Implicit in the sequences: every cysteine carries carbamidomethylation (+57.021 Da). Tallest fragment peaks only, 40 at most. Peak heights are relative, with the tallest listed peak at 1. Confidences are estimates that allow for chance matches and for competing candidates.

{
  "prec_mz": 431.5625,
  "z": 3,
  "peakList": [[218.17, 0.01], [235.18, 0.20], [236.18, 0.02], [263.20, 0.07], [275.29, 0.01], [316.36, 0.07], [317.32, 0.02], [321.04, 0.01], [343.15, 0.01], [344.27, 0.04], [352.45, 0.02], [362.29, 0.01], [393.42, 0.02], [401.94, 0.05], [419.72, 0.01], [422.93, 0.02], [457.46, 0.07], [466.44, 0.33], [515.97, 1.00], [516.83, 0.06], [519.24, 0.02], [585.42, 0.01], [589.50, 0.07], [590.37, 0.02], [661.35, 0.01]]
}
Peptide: N[Deamidated]FVEVALDEKK
How sure: firm
Modified residues: deamidation on N1
Calculated monoisotopic mass: 1291.6660 Da
Precursor mass error: -0.2 ppm
Explained intensity: 83%
Cleavages seen: 5 of 10
Observed mass: 1291.666 Da
Order not fixed by the main ion series: V5-A6, L7-K11
Peak labels: {"401.94": "y7(2+)", "466.44": "y8(2+)", "515.97": "y9(2+)", "589.50": "y10(2+)", "263.20": "b2", "661.35": "b6", "457.46": "y8-H2O(2+)", "235.18": "a2"}

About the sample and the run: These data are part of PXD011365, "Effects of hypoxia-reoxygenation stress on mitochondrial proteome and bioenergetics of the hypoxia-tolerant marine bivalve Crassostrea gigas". Sample: Magallana gigas. The sample: material: gill mitochondria; extract: phosphoprotein-enriched mitochondrial proteins. Digested with trypsin. Fragments were measured at unit resolution, so match them within 0.5 m/z.